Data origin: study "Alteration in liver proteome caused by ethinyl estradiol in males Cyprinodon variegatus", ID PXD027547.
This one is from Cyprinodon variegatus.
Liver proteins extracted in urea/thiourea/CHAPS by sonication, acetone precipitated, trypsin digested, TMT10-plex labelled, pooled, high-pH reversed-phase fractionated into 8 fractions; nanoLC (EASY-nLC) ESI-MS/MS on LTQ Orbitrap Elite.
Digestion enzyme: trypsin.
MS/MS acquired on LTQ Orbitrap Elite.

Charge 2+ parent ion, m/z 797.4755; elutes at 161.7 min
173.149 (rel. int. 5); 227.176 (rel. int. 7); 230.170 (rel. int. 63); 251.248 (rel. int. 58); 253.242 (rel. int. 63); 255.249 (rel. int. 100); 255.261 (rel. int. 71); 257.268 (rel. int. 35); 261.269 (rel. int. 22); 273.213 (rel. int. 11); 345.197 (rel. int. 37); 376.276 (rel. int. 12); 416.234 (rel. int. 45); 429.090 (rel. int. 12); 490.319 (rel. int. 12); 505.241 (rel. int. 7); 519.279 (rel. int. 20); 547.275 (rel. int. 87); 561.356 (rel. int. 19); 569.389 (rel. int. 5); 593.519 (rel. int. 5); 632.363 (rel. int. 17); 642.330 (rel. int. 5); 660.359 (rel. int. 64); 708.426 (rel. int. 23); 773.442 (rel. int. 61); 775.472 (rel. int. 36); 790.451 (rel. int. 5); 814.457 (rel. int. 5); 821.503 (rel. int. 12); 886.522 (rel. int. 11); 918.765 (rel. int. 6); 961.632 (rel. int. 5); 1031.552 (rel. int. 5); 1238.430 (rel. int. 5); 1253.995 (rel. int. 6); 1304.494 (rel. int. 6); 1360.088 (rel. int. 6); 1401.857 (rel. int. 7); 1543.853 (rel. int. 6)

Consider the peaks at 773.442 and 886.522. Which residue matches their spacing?
With a residue mass of 113.084, leucine or isoleucine (L/I) matches the gap of 113.080.

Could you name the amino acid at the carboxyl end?
K (lysine).

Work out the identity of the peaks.
m/z 376.276: y1
m/z 490.319: y2
m/z 561.356: y3
m/z 708.426: y4
m/z 821.503: y5
m/z 345.197: b1
m/z 416.234: b2
m/z 547.275: b3
m/z 660.359: b4
m/z 773.442: b5
m/z 886.522: b6
m/z 519.279: a3
m/z 632.363: a4
m/z 227.176: internal IL
m/z 230.170: whole tag

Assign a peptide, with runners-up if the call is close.
[TMT6plex]-DAMILIFANK[TMT6plex] (confident)

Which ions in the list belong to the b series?
b1, b2, b3, b4, b5 and b6.